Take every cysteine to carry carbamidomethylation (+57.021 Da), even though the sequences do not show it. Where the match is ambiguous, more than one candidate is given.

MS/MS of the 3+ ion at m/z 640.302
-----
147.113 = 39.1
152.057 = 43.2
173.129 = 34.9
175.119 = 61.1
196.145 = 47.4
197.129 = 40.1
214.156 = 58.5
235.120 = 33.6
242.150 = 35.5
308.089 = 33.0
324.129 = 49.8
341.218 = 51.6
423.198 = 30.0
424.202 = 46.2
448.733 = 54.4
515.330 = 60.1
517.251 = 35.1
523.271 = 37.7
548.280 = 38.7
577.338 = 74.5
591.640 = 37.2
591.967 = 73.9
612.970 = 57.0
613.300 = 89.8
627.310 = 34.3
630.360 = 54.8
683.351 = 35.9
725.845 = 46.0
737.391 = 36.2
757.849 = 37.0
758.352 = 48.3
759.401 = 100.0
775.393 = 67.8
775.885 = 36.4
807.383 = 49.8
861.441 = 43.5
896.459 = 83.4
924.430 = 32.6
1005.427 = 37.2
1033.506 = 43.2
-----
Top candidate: QLVM[Oxidation]NHM[Oxidation]HHEDQLVR, 90%
Modified residues: oxidation on M4 and oxidation on M7
Calculated monoisotopic mass: 1917.8938 Da
Cleavages seen: 7 of 14
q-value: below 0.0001
Order not shown by the fragments: Q1-L2, M4-H8, Q12-V14
Peak identities: y1 at 175.119; y4 at 515.330; y5 at 630.360; y6 at 759.401; y7 at 896.459; y7(2+) at 448.733; b2 at 242.150; b3 at 341.218; a2 at 214.156

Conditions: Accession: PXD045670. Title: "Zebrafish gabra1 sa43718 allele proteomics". Material from Danio rerio was analysed. Conditions of this sample: material: whole brain homogenate. The peptides come from proteins digested with trypsin. The instrument in this experiment was Q Exactive.